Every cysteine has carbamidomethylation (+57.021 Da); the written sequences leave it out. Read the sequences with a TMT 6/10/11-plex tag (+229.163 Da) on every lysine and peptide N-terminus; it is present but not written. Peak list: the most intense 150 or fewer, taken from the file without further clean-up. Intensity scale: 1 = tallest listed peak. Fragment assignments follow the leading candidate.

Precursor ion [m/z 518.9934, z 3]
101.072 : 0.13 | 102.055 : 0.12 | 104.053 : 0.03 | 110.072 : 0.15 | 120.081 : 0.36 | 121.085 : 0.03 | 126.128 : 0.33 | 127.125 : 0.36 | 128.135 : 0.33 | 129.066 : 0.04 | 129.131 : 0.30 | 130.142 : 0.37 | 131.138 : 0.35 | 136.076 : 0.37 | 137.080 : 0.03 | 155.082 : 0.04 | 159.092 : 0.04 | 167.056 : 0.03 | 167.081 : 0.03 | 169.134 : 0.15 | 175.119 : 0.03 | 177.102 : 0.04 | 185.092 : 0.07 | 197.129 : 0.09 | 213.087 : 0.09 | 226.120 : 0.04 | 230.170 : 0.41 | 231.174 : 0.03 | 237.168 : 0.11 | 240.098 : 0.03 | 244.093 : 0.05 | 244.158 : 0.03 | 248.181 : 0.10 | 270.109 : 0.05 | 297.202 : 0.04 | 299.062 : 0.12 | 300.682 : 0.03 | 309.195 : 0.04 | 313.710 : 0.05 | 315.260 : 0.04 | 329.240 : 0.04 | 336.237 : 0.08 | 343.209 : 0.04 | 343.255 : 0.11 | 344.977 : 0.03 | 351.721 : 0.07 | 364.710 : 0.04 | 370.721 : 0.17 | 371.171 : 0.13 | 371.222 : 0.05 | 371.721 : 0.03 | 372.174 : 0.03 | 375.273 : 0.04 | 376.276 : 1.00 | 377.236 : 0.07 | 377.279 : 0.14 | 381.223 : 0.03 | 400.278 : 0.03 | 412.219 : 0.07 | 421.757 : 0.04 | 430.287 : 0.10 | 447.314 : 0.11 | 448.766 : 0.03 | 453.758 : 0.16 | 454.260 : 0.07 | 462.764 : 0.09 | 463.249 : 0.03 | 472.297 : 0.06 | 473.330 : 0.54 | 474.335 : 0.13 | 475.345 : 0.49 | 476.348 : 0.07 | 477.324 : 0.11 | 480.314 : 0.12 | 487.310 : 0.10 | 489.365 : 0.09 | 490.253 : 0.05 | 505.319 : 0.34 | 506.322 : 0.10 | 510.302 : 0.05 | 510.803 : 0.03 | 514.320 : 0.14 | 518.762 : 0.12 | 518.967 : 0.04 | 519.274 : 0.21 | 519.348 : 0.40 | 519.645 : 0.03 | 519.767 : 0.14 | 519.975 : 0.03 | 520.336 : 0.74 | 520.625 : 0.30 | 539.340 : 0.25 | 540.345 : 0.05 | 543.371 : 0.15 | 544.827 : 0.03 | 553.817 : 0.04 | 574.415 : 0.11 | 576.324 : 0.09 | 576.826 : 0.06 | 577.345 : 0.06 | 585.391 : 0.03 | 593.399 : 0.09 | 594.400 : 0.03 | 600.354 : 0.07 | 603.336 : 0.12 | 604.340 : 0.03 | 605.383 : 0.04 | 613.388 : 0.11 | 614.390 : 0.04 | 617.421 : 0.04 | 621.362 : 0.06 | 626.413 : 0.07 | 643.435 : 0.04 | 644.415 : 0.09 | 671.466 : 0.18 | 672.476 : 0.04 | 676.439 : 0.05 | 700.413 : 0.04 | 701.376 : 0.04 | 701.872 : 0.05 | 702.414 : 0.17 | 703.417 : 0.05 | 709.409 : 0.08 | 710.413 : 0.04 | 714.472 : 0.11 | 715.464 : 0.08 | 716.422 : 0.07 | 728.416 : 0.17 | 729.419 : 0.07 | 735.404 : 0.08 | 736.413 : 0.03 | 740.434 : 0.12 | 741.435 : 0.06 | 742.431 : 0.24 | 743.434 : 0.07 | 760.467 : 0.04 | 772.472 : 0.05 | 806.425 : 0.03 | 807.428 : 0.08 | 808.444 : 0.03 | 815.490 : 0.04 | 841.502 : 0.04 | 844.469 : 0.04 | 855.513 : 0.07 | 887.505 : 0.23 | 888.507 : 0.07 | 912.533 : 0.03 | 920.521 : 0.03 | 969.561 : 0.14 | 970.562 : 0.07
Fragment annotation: 376.276 y(1), 473.330 y(2), 237.168 y(2)++, 643.435 y(4), 714.472 y(5), 343.255 b(1), 472.297 b(2), 600.354 b(3), 728.416 b(4), 841.502 b(5), 912.533 b(6), 969.561 b(7), 626.413 y(4)-NH3, 313.710 y(4)-NH3++, 315.260 a(1), 101.072 imm(Q), 102.055 imm(E), 230.170 whole tag, 126.128 reporter, 127.125 reporter, 128.135 reporter, 129.131 reporter, 130.142 reporter, 131.138 reporter, 231.174 whole tag M+1, 377.279 y(1) M+1, 474.335 y(2) M+1, 729.419 b(4) M+1, 970.562 b(7) M+1
Peptide candidates: {"LEQQLAGIPK": 0.99}
Mods: only the fixed ones
Elemental formula: C65[13C]8H125N15[15N]2O19
Precursor error: +2.4 ppm
Matched intensity: 34%
Protein's organism: Rattus norvegicus
Residues whose order the peaks leave open: none
Looks chimeric with: VANVELYYK/3 at m/z 519.64, with 400.278 b(2), 514.320 b(3), 539.340 y(2), 613.388 b(4), 742.431 b(5), 815.490 y(4), 855.513 b(6)

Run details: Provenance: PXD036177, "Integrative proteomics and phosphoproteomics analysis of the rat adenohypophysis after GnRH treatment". Sampled organism(s): Rattus norvegicus. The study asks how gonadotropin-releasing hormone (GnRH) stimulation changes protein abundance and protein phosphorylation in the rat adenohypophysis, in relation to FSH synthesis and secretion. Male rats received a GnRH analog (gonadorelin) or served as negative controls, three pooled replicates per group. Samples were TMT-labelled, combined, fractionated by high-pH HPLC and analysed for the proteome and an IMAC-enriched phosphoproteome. Proteolysis was carried out with trypsin. Acquired on Q Exactive HF with HCD.